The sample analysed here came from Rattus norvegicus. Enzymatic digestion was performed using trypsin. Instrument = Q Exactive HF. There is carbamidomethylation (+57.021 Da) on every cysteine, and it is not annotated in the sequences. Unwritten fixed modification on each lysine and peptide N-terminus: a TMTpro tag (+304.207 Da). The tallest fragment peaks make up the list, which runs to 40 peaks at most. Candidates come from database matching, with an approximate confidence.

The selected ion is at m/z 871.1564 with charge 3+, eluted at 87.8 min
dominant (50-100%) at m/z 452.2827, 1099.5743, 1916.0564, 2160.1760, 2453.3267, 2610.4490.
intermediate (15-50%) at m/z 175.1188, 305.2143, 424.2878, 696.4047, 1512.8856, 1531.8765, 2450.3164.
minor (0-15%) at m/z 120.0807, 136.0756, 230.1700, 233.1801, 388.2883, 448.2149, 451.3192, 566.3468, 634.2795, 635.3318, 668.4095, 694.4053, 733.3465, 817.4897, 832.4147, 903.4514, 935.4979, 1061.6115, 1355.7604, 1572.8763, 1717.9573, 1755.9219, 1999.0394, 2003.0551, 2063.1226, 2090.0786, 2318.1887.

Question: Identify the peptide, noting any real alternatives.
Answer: FPFPTWKPVAVVGEGTDR, secure

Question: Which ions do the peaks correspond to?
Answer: 175.1188 = y1 | 448.2149 = y4 | 634.2795 = y6 | 733.3465 = y7 | 832.4147 = y8 | 903.4514 = y9 | 1099.5743 = y11 | 1531.8765 = y12 | 1717.9573 = y13 | 1916.0564 = y15 | 2063.1226 = y16 | 2160.1760 = y17 | 452.2827 = b1 | 696.4047 = b3 | 1512.8856 = b7 | 424.2878 = a1 | 668.4095 = a3 | 817.4897 = int. PTWK | 1061.6115 = int. PFPTWK | 120.0807 = Imm-F | 305.2143 = whole tag